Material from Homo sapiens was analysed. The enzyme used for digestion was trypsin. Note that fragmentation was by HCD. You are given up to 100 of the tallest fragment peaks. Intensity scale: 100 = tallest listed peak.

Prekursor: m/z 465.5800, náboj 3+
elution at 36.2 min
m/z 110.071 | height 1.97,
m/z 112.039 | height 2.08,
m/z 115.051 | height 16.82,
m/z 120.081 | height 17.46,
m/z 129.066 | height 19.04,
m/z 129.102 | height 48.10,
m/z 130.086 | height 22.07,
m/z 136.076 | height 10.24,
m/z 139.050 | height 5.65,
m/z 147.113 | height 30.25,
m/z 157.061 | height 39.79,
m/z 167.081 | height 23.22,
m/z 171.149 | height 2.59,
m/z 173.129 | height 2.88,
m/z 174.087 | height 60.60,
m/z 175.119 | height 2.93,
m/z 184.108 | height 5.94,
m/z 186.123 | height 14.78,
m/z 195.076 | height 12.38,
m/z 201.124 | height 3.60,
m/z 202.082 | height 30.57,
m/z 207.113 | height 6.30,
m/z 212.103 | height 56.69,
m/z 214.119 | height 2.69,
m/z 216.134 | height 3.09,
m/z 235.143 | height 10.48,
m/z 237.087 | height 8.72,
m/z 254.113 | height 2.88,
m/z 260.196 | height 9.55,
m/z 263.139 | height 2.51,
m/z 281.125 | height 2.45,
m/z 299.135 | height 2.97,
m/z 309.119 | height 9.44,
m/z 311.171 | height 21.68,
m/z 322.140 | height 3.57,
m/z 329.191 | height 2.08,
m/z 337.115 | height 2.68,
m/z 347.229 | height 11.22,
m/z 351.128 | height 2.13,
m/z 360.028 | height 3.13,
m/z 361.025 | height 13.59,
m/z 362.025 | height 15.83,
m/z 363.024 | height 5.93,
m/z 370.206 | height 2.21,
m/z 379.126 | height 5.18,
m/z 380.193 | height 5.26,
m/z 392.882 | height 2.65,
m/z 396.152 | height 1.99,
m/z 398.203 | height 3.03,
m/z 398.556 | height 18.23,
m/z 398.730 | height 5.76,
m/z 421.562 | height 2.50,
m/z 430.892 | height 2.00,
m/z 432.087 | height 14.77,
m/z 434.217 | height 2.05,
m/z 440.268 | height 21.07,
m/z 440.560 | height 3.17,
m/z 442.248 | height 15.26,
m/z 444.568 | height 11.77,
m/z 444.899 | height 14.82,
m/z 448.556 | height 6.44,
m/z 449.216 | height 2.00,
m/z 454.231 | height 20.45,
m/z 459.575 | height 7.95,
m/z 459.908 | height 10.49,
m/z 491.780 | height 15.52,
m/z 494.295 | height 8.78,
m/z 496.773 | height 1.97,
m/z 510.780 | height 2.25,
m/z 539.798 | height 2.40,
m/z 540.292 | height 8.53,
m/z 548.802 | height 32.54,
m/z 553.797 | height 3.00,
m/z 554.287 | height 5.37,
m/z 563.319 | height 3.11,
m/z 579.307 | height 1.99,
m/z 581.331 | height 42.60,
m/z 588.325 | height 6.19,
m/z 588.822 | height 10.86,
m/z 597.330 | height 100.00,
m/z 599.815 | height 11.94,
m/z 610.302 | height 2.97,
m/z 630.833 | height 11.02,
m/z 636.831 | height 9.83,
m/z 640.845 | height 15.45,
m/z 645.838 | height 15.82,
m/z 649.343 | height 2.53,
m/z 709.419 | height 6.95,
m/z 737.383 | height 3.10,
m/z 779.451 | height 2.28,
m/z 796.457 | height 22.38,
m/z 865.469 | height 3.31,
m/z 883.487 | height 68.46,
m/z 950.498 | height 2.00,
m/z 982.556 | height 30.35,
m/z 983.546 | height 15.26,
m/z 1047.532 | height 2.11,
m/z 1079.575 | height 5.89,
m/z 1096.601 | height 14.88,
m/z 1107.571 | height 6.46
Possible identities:
#1 NSPNVSSKSFSLK, 99%
Molecular formula: C60H99N17O21
Monoisotopic mass: 1393.7201 Da
Cleavages seen: 12 of 12
Species: Homo sapiens
Measured neutral mass: 1393.718 Da
Ion assignments:
147.113 y1
260.196 y2
347.229 y3
494.295 y4
581.331 y5
709.419 y6
796.457 y7
398.730 y7(2+)
883.487 y8
442.248 y8(2+)
982.556 y9
491.780 y9(2+)
1096.601 y10
548.802 y10(2+)
597.330 y11(2+)
398.556 y11(3+)
640.845 y12(2+)
202.082 b2
299.135 b3
129.102 y1-18
130.086 y1-17
563.319 y5-18
865.469 y8-18
1079.575 y10-17
539.798 y10-18(2+)
540.292 y10-17(2+)
588.325 y11-18(2+)
588.822 y11-17(2+)
281.125 b3-18
396.152 b4-17
174.087 a2
459.575 prec-18(3+)
459.908 prec-17(3+)
173.129 internal SL-28
184.108 internal PN-28
186.123 internal NV-28
201.124 internal SL
212.103 internal PN
214.119 internal NV
216.134 internal SK
311.171 internal PNV
322.140 internal SFS
398.203 internal SPNV
120.081 immonium F